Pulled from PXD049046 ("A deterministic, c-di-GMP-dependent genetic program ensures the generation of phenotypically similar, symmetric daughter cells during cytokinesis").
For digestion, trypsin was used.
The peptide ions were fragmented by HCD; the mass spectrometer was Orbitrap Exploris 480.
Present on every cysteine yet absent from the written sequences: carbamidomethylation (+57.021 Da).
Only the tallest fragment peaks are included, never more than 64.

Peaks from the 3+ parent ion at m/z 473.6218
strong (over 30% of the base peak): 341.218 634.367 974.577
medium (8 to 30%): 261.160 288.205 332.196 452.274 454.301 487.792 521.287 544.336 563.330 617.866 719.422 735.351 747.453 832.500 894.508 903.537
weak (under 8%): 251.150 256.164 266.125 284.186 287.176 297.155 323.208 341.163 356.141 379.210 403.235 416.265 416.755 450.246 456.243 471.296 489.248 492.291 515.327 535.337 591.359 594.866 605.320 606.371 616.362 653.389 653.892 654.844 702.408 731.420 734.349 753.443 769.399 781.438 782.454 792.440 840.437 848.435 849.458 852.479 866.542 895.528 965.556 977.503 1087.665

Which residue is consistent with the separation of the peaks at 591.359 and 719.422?
The step is 128.063; glutamine (Q) has residue mass 128.059 and matches it.

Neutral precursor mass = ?
The calculation (m/z − 1.00728) × 3 returns 1417.844 Da.

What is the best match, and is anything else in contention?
{"LAFLAALQHLPPK": 0.99}

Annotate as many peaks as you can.
341.218 y3, 974.577 y9, 487.792 y9 2+, 332.196 b3, 544.336 y10 2+, 261.160 internal FL, 903.537 y8, 832.500 y7, 719.422 y6, 452.274 y8 2+, 617.866 y11 2+, 454.301 y4, 416.755 y7 2+, 591.359 y5, 256.164 internal LAA, 403.235 internal AFLA, 323.208 y3-H2O, 965.556 b9, 1087.665 y10, 653.892 y12 2+ iso1, 379.210 internal LQH, 492.291 internal LQHL, 450.246 internal ALQH, 251.150 internal HL, 653.389 y12 2+, 266.125 internal QH

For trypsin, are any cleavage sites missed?
Count: 0.